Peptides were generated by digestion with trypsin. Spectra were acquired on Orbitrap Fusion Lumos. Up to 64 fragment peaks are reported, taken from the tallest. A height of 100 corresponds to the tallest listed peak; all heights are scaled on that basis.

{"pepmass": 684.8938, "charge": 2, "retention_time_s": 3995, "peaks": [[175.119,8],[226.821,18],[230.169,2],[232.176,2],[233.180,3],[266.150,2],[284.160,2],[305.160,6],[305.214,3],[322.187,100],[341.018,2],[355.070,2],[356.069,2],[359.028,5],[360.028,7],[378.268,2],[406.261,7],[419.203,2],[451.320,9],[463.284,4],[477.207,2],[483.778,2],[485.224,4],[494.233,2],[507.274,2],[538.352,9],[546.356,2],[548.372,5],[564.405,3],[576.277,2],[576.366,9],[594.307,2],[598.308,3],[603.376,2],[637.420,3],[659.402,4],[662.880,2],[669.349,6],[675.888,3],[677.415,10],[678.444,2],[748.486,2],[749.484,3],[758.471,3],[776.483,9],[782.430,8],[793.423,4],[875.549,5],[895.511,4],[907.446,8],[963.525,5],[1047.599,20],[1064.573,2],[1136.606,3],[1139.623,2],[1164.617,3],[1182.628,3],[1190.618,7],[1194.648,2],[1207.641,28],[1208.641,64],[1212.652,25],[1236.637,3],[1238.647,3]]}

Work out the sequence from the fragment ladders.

The neutral mass of the precursor (m/z 684.8938, 2+) is 1367.773 Da.

y series (read from the C-terminus; start 19.018, water plus a proton):
y1 175.119: +156.101 = R
y2 322.187: +147.068 = F
y4 494.233: +172.046 = a gap (could be D + G, in either order)
y ion 793.423: +299.190 = a gap (residues unknown)
y ion 963.525: +170.102 = a gap (could be A + V, or G + L/I, in either order)
Last y -> MH+ (whole peptide): 405.26 = T with the terminal +304.21

The b series is read from the N-terminus and starts from a proton (1.007):
b1 406.261: +405.254 = T with the terminal +304.21
b2 463.284: +57.023 = G
b3 576.366: +113.082 = L/I
b4 677.415: +101.049 = T
b5 776.483: +99.068 = V
b6 875.549: +99.066 = V
b8 1047.599: +172.050 = a gap (could be D + G, in either order)
From the last b ion up to MH+ less water: 303.17 = a gap (could be F + R, in either order)

Partial sequence: (+304.21)-TGLTVV[172.050]FR. L stands for leucine or isoleucine, which have the same mass.

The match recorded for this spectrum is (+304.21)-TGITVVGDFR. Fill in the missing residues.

The gap of 172.050 is GD, calculated 172.048.
Whole peptide: calculated 1367.773 Da, measured 1367.773.

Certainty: confident
Peak annotations: 322.187 -> y2; 1047.599 -> b8; 677.415 -> b4; 776.483 -> b5; 576.366 -> b3; 175.119 -> y1; 406.261 -> b1; 305.160 -> y2-NH3; 963.525 -> y9; 548.372 -> a3; 875.549 -> b6; 463.284 -> b2; 793.423 -> y7; 659.402 -> b4-H2O; 305.214 -> cleaved tag; 758.471 -> b5-H2O; 675.888 -> precursor-H2O 2+; 477.207 -> y4-NH3; 494.233 -> y4; 378.268 -> a1; 748.486 -> a5; 419.203 -> y3-H2O; 576.277 -> y5-NH3